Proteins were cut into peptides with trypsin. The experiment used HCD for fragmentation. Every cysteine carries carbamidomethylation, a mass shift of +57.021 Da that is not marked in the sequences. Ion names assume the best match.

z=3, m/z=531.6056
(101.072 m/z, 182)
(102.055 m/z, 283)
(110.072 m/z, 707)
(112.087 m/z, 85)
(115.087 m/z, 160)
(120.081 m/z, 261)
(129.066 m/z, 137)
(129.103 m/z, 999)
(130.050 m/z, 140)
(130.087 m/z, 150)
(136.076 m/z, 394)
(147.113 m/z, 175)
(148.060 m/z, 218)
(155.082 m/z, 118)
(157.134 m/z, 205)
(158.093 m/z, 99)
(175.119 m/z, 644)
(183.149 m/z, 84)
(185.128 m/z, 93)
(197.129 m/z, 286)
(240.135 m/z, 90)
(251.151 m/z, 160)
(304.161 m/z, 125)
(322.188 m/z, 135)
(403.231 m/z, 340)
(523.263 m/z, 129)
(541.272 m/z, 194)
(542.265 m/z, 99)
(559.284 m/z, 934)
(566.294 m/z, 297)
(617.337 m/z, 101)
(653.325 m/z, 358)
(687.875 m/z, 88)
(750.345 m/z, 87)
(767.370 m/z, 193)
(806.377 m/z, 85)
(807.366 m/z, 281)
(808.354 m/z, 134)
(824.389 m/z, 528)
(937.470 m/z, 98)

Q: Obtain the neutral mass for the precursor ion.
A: Neutral mass: 1591.795 Da; formula: (m/z − 1.00728) × 3.

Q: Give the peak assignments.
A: 101.072 Imm-Q, 102.055 Imm-E, 112.087 Imm-R-NH3, 136.076 Imm-Y, 155.082 internal-GP, 158.093 y1-NH3, 175.119 y1, 240.135 b2-NH3, 304.161 y2, 403.231 y3, 541.272 b6-H2O, 559.284 b6, 566.294 y4, 653.325 y5, 750.345 y6-NH3, 767.370 y6, 806.377 y7-H2O, 807.366 y7-NH3, 824.389 y7, 937.470 y8

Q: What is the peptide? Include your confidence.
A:
#1 KQTGSGPLGNSYVER [very strong, 99%]

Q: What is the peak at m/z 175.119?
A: The annotation at m/z 175.119 is y1, which stands for the last residue (R), charge 1+.

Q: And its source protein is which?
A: Death domain-associated protein 6 (DAXX, Q9UER7), residues 637 to 651.

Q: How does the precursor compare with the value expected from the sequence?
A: Calculated m/z: 531.6058; error: -0.3 ppm.

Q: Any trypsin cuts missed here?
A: Count: 1. Location: after K1.